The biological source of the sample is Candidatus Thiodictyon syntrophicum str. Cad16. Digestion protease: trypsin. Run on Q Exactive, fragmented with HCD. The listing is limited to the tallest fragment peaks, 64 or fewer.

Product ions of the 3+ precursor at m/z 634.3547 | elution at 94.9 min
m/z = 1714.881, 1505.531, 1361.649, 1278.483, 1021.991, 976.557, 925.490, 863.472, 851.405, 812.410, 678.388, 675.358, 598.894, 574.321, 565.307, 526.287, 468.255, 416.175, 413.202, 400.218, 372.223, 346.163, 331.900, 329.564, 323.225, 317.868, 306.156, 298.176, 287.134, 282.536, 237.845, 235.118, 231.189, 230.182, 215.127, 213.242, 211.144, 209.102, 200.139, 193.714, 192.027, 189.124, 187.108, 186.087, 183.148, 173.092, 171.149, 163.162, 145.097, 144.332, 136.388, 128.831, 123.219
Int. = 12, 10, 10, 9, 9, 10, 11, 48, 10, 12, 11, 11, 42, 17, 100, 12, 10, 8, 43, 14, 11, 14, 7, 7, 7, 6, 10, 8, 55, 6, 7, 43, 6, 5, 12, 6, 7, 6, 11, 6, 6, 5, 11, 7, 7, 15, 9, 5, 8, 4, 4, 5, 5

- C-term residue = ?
  Residue: leucine or isoleucine (L/I).

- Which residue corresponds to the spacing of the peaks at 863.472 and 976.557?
  The gap is 113.085, which matches leucine or isoleucine (L/I), residue mass 113.084.

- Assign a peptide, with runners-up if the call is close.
  1. TANIPLSDLLGQIPHAAGL, very strong, 99%

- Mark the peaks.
  * 145.097 = a2
* 173.092 = b2
* 183.148 = int. IP-CO
* 186.087 = int. AN
* 189.124 = y2
* 209.102 = int. HA
* 211.144 = int. IP
* 235.118 = int. PH
* 287.134 = b3
* 298.176 = int. PLS
* 306.156 = int. PHA
* 372.223 = a4
* 400.218 = b4
* 413.202 = int. PLSD
* 468.255 = y5
* 526.287 = int. PLSDL
* 565.307 = y6
* 678.388 = y7
* 812.410 = b8
* 863.472 = y9
* 925.490 = b9
* 976.557 = y10

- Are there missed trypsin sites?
  None present.